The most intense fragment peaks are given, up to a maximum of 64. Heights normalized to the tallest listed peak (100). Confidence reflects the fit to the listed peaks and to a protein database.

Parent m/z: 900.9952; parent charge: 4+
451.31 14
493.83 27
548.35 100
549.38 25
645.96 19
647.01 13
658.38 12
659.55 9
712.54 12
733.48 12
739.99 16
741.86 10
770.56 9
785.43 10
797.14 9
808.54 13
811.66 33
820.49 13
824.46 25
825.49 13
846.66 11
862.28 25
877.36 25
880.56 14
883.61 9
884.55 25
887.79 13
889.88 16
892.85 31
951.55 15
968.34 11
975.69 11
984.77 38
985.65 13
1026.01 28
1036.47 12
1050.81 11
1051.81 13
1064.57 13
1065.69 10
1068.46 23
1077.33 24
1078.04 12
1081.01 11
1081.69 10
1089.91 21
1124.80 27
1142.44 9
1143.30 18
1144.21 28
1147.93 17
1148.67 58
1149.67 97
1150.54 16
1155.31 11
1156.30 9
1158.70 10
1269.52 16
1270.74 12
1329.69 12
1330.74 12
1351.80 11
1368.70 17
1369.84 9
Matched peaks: 451.31 [y1]; 712.54 [b10^2]; 862.28 [y6^2]; 883.61 [y2]; 951.55 [b6]; 968.34 [y8^2]; 1064.57 [b7]; 1065.69 [b7 M+1]; 1089.91 [y10^2]; 1155.31 [y11^2]; 1269.52 [y13^2]
Proposed peptide: [+304.2071]-TSQNSELNNMQDLVEDYK[+304.2071]K[+304.2071]K[+304.2071]
Probability: 99%
Precursor error: -2.6 ppm
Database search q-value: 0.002
Protein match: Keratin, type II cytoskeletal 2 epidermal (KRT2, P35908)
Measured neutral mass: 3599.952 Da
Residues the ladder does not order: T1-E6, Q11-D12, L13-V14, E15-K18

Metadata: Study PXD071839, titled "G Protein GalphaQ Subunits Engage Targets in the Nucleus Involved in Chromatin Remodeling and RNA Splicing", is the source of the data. The origin of the sample is Homo sapiens. Proximity labeling screen to identify signaling partners of the G protein alpha subunit Galphaq in HEK293A cells using TurboID fused to wild-type or constitutively active (Q209L) Galphaq, with a plasma membrane-targeted TurboID-CaaX as a non-specific control, each in triplicate. Biotinylated proteins were captured by streptavidin and quantified by TMT10plex multiplexed LC-MS/MS. Conditions of this sample: strain: HEK293A; material: cells; extract: streptavidin pulldown of biotinylated proteins; multiplexed conditions: Galphaq(Q209L)-TurboID, Galphaq(wild type)-TurboID, TurboID-CaaX control. Proteolytic enzyme: trypsin. The instrument in this experiment was Orbitrap Fusion; ions were fragmented by CID. Fragment masses are of low resolution, good to about 0.5 m/z.